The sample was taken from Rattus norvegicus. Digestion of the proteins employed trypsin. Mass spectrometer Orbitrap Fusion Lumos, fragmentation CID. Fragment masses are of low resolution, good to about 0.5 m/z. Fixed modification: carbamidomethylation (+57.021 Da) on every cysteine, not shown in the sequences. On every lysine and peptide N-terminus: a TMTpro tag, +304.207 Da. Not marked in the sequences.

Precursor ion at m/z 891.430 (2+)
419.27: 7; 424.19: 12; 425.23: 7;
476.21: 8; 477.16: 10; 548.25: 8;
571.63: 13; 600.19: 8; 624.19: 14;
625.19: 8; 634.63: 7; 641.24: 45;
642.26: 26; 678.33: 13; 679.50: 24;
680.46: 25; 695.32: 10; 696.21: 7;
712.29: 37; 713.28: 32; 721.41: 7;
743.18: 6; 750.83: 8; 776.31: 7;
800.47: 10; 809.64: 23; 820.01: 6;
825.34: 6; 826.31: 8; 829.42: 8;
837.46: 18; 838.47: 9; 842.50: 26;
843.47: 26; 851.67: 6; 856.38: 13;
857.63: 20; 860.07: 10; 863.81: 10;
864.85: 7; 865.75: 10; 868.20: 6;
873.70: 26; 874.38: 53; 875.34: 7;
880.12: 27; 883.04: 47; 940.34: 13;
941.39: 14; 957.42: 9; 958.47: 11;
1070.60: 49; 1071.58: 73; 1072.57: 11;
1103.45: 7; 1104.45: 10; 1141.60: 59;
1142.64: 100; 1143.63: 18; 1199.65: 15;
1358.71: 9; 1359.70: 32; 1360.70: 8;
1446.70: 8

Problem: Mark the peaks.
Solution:
b7	1141.60
b6	1070.60
y6	641.24
y7	712.29
b4	842.50
b3	679.50
y6-NH3	624.19
y9	940.34
y4	424.19
b5	957.42
b9	1358.71
b2-H2O	548.25
b1	419.27
y10	1103.45
y8	825.34

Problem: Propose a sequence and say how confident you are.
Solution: NFLYDIAGCSGNF, probability 0.99

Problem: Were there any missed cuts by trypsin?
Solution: Missed cleavages: none.